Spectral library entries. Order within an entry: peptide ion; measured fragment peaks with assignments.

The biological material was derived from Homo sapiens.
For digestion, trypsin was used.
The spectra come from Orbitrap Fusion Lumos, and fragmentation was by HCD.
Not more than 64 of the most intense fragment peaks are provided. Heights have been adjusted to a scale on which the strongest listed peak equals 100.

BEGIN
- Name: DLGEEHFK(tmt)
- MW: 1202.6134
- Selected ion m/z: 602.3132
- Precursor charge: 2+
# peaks
110.064[2]
110.071[29] = imm H
141.066[2]
156.077[2]
159.077[3] = int(GE-CO)
170.045[2]
175.119[3]
178.321[7]
178.340[3]
187.072[10] = int(GE)
201.090[2]
201.123[53] = a2
221.103[8]
229.118[12] = b2
229.730[2]
230.170[25] = tag ion
241.083[3] = int(EE-H2O)
249.098[8] = int(EH-H2O)
257.139[4] = int(HF-CO)
259.092[2] = int(EE)
267.109[8] = int(EH)
285.136[8] = int(HF)
286.140[10] = b3
315.258[4]
316.114[3] = int(GEE)
330.705[41]
343.256[11]
366.219[3]
376.276[62] = y1
378.141[3]
386.221[11] = y4-H2O 2+
387.186[2] = a4
395.226[7] = y4 2+
396.159[3]
412.276[4]
414.182[2]
415.182[3] = b4
425.178[4]
435.162[2]
450.742[4] = y5-H2O 2+
453.172[6] = int(GEEH)
459.747[2] = y5 2+
475.290[9]
479.250[5] = y6-H2O 2+
488.257[16] = y6 2+
493.250[3]
503.283[34]
523.344[100] = y2
542.354[3]
544.799[7] = y7 2+
549.780[3]
574.358[9]
593.802[3] = p-NH3 2+
653.287[7] = a6
660.401[33] = y3
681.286[6] = b6
715.425[2]
771.437[5] = y4-H2O
789.442[10] = y4
800.357[4]
824.969[3]
918.487[3] = y5
975.506[11] = y6
1046.485[3]
END
Chance of being right: 99%